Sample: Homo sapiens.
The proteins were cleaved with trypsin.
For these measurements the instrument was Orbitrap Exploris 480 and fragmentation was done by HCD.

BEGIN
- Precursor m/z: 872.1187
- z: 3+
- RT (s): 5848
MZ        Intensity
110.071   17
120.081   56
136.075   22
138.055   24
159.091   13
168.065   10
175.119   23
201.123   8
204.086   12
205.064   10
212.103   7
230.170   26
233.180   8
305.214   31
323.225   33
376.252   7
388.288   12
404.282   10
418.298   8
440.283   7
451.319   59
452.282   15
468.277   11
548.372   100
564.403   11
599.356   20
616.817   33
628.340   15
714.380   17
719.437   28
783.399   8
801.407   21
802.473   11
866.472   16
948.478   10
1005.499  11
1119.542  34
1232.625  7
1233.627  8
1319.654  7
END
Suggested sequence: (tmtpro)-FFDSFGNLSSASAIM(ox)GNPK(tmtpro)
Posterior probability: 0.99
Mods: a TMTpro tag on the N-terminus, oxidation on M15 and a TMTpro tag on K19; Intensity explained: 61%; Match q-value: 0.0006
Fragment matches:
120.081 → immonium F
201.123 → internal LS
205.064 → internal M(ox)G
212.103 → internal NP
305.214 → intact tag
451.319 → y1
452.282 → b1
548.372 → y2
599.356 → b2
714.380 → b3
719.437 → y4
783.399 → b4-H2O
801.407 → b4
802.473 → y5-CH4SO
866.472 → y5
948.478 → b5
1005.499 → b6
1119.542 → b7
1232.625 → b8
1233.627 → b8 13C
1319.654 → b9